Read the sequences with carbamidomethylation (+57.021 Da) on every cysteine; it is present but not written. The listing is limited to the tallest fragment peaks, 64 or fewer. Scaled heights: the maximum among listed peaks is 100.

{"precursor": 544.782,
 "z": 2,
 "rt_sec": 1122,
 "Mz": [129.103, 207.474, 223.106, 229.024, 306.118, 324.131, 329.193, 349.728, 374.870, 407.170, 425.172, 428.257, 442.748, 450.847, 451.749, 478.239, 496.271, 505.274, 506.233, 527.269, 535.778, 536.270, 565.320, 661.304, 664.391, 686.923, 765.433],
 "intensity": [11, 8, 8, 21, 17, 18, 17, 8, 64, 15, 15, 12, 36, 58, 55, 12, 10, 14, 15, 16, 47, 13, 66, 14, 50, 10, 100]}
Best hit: GEHTVHVGPR
How sure: confident, 99%
Monoisotopic mass: 1087.5523 Da | Backbone bonds with an ion: 6 of 9 | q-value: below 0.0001 | Protein: C2 calcium-dependent domain-containing protein 4C (C2CD4C, Q8TF44) | Species: Homo sapiens | Observed mass: 1087.549 Da | Stretches of unproven order: G1-E2, G8-R10
Fragment matches: 306.118 (b3-H2O), 324.131 (b3), 329.193 (y3), 407.170 (b4-H2O), 425.172 (b4), 428.257 (y4), 442.748 (y8-H2O(2+)), 451.749 (y8(2+)), 506.233 (b5-H2O), 535.778 (parent-H2O(2+)), 536.270 (parent-NH3(2+)), 565.320 (y5), 661.304 (b6), 664.391 (y6), 765.433 (y7)

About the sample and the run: Sample: Homo sapiens. Experimental condition: material: frontal cortex; clinical group: Alzheimer's disease. The digestion used trypsin. Instrument: Orbitrap Eclipse (fragmentation by HCD).